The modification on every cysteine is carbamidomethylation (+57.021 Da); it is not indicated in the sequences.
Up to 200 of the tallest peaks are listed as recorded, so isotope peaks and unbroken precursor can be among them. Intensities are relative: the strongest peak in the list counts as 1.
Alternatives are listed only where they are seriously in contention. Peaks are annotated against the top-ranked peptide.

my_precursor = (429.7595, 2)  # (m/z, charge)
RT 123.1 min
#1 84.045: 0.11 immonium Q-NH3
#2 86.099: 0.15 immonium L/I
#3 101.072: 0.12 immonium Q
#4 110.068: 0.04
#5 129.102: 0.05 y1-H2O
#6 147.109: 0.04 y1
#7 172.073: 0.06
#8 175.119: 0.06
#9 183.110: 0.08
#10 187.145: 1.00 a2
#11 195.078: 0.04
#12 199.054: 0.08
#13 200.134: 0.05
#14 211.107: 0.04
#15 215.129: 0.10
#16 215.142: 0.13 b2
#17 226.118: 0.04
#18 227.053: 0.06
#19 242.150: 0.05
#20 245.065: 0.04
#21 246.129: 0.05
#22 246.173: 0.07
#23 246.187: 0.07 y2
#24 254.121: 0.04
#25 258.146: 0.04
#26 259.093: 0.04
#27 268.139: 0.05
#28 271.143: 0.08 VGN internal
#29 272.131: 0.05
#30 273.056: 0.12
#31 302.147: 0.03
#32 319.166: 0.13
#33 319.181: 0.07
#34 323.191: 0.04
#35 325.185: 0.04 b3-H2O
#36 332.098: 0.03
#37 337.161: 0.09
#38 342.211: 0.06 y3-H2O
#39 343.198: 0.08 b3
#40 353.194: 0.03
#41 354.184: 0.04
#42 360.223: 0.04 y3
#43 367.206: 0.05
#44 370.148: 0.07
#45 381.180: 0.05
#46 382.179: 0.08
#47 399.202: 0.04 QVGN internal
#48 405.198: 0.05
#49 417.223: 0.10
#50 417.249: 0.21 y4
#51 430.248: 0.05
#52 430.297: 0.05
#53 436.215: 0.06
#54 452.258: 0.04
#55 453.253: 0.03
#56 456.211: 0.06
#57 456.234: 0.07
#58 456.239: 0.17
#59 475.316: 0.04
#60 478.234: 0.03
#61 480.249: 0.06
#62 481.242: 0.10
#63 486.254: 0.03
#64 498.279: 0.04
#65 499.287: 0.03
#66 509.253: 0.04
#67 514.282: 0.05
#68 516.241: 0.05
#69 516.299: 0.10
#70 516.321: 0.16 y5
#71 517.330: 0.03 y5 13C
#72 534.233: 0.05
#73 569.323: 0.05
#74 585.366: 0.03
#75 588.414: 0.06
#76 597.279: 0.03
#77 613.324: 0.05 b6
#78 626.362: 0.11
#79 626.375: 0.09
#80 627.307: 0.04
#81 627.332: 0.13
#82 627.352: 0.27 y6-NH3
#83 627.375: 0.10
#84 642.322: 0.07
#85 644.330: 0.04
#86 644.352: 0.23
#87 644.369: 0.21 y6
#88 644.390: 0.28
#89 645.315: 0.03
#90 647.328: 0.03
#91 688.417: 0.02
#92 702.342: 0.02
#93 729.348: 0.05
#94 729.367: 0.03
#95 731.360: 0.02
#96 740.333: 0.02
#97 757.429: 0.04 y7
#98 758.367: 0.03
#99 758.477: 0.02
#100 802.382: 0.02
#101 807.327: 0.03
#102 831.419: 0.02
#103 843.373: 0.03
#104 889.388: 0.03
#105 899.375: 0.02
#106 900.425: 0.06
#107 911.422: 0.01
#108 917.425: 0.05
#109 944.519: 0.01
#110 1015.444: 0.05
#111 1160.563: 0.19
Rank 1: TLQVGNVK [secure]
Mods: none
Chemical formula: C37H67N11O12
Monoisotopic mass: 857.4971 Da
Mass error: +8.6 ppm
Matched intensity: 36%
Order not fixed by the main ion series: none

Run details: Organism: Xenopus laevis. Enzyme used for proteolysis: trypsin.